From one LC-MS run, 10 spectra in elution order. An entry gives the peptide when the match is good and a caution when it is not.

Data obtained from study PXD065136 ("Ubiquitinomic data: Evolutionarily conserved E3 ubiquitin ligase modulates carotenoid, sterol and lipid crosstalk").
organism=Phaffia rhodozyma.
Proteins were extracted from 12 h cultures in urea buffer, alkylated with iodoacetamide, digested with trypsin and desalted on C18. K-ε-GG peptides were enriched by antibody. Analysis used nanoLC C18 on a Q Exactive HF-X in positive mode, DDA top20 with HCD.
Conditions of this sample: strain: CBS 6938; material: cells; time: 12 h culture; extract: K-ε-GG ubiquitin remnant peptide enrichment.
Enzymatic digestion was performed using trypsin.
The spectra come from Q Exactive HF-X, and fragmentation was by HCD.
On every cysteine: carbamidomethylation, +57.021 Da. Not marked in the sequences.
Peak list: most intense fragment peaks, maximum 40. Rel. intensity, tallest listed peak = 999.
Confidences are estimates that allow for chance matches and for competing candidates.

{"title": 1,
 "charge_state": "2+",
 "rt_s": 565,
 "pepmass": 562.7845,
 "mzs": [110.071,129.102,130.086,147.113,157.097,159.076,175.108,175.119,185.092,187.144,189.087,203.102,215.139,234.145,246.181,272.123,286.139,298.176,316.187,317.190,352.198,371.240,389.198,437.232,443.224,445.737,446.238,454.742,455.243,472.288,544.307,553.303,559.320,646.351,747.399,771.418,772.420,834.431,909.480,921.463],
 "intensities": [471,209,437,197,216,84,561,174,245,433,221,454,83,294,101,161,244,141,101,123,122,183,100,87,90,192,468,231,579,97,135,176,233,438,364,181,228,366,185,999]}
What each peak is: a2+ at 175.108, y1+ at 175.119, b2-H2O+ at 185.092, internal TS at 189.087, b2+ at 203.102, b3-H2O+ at 272.123, internal STP at 286.139, internal TPV at 298.176, y3+ at 371.240, y4+ at 472.288, y5+ at 559.320, y6+ at 646.351, y7+ at 747.399, y8+ at 834.431, y9+ at 921.463
Call: TTSSTSSTPVR with an M+1 precursor
Probability: 0.99
Backbone bonds with an ion: 8 of 10; Protein match: Arm repeat-containing protein (A0A0F7SKD4); Measured neutral mass: 1123.554 Da (M+1 peak); Order not shown by the fragments: P9-V10

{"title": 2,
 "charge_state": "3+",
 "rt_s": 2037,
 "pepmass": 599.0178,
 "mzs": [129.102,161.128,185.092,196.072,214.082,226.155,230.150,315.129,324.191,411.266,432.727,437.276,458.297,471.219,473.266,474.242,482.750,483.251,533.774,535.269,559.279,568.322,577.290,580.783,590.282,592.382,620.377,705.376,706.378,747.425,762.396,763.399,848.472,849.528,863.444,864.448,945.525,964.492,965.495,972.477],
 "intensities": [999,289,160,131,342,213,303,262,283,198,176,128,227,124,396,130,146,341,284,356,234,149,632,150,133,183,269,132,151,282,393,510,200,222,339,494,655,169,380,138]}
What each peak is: y1-H2O+ at 129.102, b2+ at 230.150, y4+ at 458.297, y9++ at 473.266, internal PKPSPI at 620.377, y7+ at 747.425, y8+ at 848.472, y9+ at 945.525
Call: TKPKPSPIPTSTTPTLK with an M+1 precursor
Probability: 0.90
Backbone bonds with an ion: 5 of 16; Protein match: Arm repeat-containing protein (A0A0F7SKD4); Measured neutral mass: 1794.032 Da (M+1 peak); Order not shown by the fragments: T1-K2, P3-I8, S11-T13, P14-K17

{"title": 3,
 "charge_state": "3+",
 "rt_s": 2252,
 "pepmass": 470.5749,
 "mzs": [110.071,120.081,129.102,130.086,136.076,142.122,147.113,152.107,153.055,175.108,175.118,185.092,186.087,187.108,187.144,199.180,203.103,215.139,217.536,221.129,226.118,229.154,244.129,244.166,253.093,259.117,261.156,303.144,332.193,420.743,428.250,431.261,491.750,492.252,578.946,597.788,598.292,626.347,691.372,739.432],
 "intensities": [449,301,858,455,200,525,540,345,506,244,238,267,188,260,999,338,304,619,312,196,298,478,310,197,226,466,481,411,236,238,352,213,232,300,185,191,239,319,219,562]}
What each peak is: immonium H at 110.071, y1-H2O+ at 129.102, y1-NH3+ at 130.086, y1+ at 147.113, a2+ at 187.144, b2+ at 215.139, y2-NH3+ at 244.129, y2+ at 261.156, y3+ at 332.193, y4+ at 431.261, y9++ at 491.750, y9++ 13C at 492.252, y11++ at 597.788, y11++ 13C at 598.292
Call: LTPDHDALDVANK with an M+1 precursor
Probability: 0.99
Backbone bonds with an ion: 6 of 12; Protein match: 60s ribosomal protein l25 (A0A0F7SFU4); Measured neutral mass: 1408.703 Da (M+1 peak); Order not shown by the fragments: L1-T2, P3-D4, H5-D9

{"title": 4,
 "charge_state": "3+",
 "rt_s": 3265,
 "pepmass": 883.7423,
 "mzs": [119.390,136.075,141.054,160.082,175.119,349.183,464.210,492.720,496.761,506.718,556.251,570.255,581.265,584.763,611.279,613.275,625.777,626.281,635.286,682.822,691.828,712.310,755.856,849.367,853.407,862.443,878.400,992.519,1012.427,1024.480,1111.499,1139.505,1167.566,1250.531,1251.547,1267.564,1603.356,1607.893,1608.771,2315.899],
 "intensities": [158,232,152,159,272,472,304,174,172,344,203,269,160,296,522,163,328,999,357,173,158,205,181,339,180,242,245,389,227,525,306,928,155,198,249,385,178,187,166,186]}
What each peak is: immonium Y at 136.075, y1+ at 175.119, y3+ at 349.183, y4+ at 464.210, b9++ at 506.718, b10++ at 556.251, y9++ at 570.255, b6+ at 581.265, b11++ at 584.763, y5+ at 611.279, y10-NH3++ at 625.777, b12-H2O++ at 626.281, b12++ at 635.286, b13-H2O++ at 682.822, b13++ at 691.828, b7+ at 712.310, b14++ at 755.856, b8+ at 849.367, y6+ at 853.407, b9+ at 1012.427, y8+ at 1024.480, b10+ at 1111.499, y9+ at 1139.505, y10-NH3+ at 1250.531, b12-H2O+ at 1251.547, y10+ at 1267.564
Call: AGDTVHMHYVGTLQN(deam)GNK(gg)FDSSR
Probability: 0.90
Backbone bonds with an ion: 15 of 22; Protein match: peptidylprolyl isomerase (A0A0F7SY40); Measured neutral mass: 2648.205 Da; Order not shown by the fragments: A1-H6, G16-N17

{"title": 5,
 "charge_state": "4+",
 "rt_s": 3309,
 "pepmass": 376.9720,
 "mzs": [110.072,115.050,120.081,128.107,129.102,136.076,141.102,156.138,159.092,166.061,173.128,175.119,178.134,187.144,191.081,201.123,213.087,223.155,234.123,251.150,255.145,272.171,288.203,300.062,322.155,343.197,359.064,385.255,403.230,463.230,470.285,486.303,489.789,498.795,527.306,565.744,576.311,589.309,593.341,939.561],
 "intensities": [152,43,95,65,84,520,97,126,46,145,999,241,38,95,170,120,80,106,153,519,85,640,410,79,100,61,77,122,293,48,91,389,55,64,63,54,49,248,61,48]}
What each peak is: immonium H at 110.072, a2+ at 173.128, y1+ at 175.119, b2+ at 201.123, internal PD at 213.087, internal LH-CO at 223.155, internal LH at 251.150, y2-NH3+ at 255.145, y2+ at 272.171, y3+ at 385.255, internal LHPD at 463.230, y4+ at 486.303, y8++ at 527.306
Call: SILHPDLK(gg)TIPR with an M+1 precursor
Probability: 0.99
Backbone bonds with an ion: 6 of 11; Measured neutral mass: 1503.859 Da (M+1 peak); Order not shown by the fragments: S1-I2, L3-H4, P5-K8

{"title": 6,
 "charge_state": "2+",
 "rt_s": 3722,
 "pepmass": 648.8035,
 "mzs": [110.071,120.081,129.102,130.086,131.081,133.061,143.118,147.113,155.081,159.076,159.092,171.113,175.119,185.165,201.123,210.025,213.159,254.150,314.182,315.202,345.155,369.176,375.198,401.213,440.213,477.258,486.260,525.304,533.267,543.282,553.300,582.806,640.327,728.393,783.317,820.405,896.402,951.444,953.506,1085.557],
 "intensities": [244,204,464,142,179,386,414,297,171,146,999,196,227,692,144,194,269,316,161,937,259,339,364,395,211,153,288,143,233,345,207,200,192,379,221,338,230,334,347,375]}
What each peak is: y1-H2O+ at 129.102, y1-NH3+ at 130.086, a2+ at 131.081, y1+ at 147.113, b2+ at 159.076, immonium W at 159.092, b3+ at 345.155, y7+ at 820.405, y8+ at 951.444
Call: SAWMNTSELEK with an M+1 precursor
Probability: 0.75
Measured neutral mass: 1295.592 Da (M+1 peak)

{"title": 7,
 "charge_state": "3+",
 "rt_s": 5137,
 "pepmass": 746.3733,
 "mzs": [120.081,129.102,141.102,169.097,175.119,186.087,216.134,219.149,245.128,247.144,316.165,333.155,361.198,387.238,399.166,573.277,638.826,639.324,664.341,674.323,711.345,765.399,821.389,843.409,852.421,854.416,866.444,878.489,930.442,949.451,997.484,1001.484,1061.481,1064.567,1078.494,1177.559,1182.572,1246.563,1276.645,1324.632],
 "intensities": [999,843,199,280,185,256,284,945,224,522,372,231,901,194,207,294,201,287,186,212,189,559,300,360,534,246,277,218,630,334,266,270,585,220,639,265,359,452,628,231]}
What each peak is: immonium F at 120.081, y1+ at 175.119, y3-H2O+ at 361.198, y6+ at 664.341, y8+ at 852.421, b8+ at 854.416, b9+ at 1001.484
Call: VVHN(deam)GQAFFIDGVSTSTPFGR
Probability: 0.75
Measured neutral mass: 2236.098 Da

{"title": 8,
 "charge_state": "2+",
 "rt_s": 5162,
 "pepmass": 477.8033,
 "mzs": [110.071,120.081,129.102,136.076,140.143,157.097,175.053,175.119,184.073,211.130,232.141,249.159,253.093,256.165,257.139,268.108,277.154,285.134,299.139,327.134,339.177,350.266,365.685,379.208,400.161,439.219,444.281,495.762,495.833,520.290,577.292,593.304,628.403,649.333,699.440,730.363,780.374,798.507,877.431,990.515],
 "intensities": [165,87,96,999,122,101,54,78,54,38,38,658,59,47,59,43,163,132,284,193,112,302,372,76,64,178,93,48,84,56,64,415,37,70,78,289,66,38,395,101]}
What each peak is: a1+ at 129.102, b1+ at 157.097, b2+ at 256.165, y4+ at 444.281, y6+ at 628.403, y7+ at 699.440, y8+ at 798.507
Call: (carb)-IVAALPTVK
Probability: 0.40
Measured neutral mass: 953.592 Da

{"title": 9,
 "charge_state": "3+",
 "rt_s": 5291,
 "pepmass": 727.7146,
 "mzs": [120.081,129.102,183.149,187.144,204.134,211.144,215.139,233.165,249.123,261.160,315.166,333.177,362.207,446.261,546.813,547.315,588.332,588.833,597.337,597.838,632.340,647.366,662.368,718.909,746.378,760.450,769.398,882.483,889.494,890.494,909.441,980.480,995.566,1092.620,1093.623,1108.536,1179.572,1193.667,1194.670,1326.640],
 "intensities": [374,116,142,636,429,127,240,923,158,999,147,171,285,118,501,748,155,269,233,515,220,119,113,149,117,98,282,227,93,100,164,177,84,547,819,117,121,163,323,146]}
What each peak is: immonium F at 120.081, a2+ at 187.144, b2+ at 215.139, y5+ at 746.378, y6+ at 909.441, y7+ at 980.480, y8+ at 1108.536, y9+ at 1179.572, y10+ at 1326.640
Call: TLEAIDVIFAQAYEEK(gg)AR
Probability: 0.90
Backbone bonds with an ion: 7 of 17; Protein match: Hexose carrier protein (A0A0F7SP73); Measured neutral mass: 2180.122 Da; Order not shown by the fragments: T1-L2, E3-I8, E14-R18

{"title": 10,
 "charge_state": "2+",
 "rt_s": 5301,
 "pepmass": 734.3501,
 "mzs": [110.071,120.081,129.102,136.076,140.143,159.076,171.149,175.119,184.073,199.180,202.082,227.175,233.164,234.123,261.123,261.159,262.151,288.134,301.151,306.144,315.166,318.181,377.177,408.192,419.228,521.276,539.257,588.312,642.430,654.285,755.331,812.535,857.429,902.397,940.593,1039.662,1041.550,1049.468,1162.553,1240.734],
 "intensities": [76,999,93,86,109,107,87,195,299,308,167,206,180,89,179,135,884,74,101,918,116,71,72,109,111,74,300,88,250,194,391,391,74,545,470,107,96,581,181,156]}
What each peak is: immonium F at 120.081, immonium Y at 136.076, b2+ at 159.076, y1+ at 175.119, internal FL-CO at 233.164, internal FL at 261.159, y2+ at 262.151, b3-H2O+ at 288.134, b3+ at 306.144, internal GFL at 318.181, y3+ at 377.177, b4+ at 419.228, y5+ at 654.285, y6+ at 755.331, y7+ at 902.397, y8+ at 1049.468, y9+ at 1162.553
Call: TGFLFFTNYN(deam)SR
Probability: 0.60
Runners-up: TGFLFFTN(deam)YNSR (prob. 0.35)
Protein match: pyridoxal 5'-phosphate synthase (A0A0F7SHE5); Measured neutral mass: 1466.686 Da